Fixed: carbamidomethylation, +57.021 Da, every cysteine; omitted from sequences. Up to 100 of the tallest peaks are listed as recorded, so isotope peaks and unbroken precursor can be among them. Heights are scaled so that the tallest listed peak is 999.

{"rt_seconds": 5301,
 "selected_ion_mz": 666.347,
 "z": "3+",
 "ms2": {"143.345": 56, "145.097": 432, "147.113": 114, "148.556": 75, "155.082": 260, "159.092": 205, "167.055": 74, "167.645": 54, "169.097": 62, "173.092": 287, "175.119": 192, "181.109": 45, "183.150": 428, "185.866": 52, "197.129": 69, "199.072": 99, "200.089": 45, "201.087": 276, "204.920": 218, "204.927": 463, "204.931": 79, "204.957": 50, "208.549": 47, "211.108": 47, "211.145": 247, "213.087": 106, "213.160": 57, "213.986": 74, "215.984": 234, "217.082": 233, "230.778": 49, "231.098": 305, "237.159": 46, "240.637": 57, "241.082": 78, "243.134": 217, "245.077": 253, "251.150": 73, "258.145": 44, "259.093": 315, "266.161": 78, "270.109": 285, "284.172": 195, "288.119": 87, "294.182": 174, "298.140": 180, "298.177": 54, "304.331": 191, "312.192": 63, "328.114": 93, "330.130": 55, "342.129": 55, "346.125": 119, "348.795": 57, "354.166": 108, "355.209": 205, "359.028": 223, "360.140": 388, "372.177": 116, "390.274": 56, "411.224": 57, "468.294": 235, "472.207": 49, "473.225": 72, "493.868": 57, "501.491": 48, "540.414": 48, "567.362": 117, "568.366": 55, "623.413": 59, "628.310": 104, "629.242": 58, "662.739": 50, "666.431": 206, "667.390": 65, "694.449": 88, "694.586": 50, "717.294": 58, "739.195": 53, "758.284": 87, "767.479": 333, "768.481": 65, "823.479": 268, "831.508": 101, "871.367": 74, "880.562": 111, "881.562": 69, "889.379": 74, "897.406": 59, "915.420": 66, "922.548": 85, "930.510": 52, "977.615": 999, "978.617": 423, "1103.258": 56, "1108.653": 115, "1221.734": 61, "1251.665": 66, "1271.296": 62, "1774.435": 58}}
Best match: ATDETEELMPLTVVLAHK - almost certain, 99%
Mods: none | Molecular formula: C87H145N21O30S | Share of listed intensity explained: 44% | Cleavages seen: 12 of 17 | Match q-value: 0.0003 | Measured neutral mass: 1996.019 Da | Termini: one end was not made by the enzyme
Interpreted peaks:
  145.10 a2
  147.11 y1
  155.08 b2-H2O
  173.09 b2
  266.16 y2-H2O
  270.11 b3-H2O
  284.17 y2
  288.12 b3
  294.18 internal PLT-H2O
  312.19 internal PLT
  328.11 internal TDE-H2O
  342.13 internal ETE-H2O
  346.13 internal TDE
  354.17 internal EEL-H2O
  355.21 y3
  360.14 internal ETE
  372.18 internal EEL
  468.29 y4
  473.23 internal TEEL
  567.36 y5
  568.37 y5 iso1
  623.41 internal PLTVVL
  629.24 b6-H2O
  758.28 b7-H2O
  767.48 y7
  768.48 y7 iso1
  871.37 b8-H2O
  880.56 y8
  881.56 y8 iso1
  889.38 b8
  977.62 y9
  978.62 y9 iso1
  1108.65 y10
  1221.73 y11

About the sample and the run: Enzymatic digestion was performed using trypsin. The instrument was Q Exactive.